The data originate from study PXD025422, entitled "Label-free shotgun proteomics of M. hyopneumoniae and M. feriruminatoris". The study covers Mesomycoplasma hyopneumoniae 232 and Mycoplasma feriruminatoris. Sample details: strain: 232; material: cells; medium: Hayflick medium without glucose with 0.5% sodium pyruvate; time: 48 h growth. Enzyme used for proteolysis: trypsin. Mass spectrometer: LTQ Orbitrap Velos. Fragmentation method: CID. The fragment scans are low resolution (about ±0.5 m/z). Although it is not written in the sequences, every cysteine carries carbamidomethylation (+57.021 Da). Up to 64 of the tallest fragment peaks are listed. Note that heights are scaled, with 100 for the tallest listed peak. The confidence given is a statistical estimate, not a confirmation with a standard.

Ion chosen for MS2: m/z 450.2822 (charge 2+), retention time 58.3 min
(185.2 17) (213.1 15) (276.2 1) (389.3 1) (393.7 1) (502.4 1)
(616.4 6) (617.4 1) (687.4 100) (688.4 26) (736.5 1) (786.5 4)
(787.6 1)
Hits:
1. LVANLLEK - firm, 99%
PTMs: none
Elemental formula: C41H74N10O12
Calculated mass: 898.5488 Da
Intensity explained: 99%
Bonds covered: 5 of 7
Precursor neutral mass: 898.550 Da
Identified fragments: 687.4 is y6; 688.4 is y6 iso1; 185.2 is a2; 213.1 is b2; 616.4 is y5; 786.5 is y7; 736.5 is b7-NH3; 617.4 is y5 iso1; 389.3 is y3; 787.6 is y7 iso1; 276.2 is y2